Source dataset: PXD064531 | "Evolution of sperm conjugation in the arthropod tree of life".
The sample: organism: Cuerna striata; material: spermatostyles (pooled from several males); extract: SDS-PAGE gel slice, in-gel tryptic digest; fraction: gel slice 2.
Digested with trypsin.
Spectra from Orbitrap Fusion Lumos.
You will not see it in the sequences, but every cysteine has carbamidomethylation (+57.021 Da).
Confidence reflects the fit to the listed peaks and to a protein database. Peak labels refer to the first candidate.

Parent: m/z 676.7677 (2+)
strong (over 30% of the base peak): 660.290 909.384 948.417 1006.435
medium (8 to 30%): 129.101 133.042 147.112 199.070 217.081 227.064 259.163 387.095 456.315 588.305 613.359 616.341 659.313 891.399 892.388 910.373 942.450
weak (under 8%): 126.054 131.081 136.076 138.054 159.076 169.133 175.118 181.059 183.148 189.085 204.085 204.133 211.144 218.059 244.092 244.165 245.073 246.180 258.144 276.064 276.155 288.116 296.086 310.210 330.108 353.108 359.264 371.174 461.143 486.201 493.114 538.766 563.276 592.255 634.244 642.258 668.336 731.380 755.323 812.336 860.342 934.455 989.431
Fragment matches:
- 147.112: y1
- 246.180: y2
- 359.264: y3
- 456.315: y4
- 616.341: y5
- 731.380: y6
- 891.399: y7
- 948.417: y8
- 245.073: b2
- 129.101: y1-18
- 227.064: b2-18
- 387.095: b3-18
- 217.081: a2
- 310.210: int PLV
- 371.174: int CPL
- 486.201: int DCPL
- 493.114: int DCGC
- 133.042: C(cam) immonium
Peptide: EDCGCDCPLVK
Conf.: 0.99
Monoisotopic mass: 1351.5207 Da
Matched intensity: 31%
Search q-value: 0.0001
From protein: Uncharacterized protein (g.33660, A0A1B6GWR2)
Residues: 290-300
Order not fixed by the main ion series: E1-D2
Likely co-fragmented peptide: ESMPPGYSNDEK (2+, m/z 677.29): y2 276.155, y5 592.255, y7 812.336, y8 909.384, y9 1006.435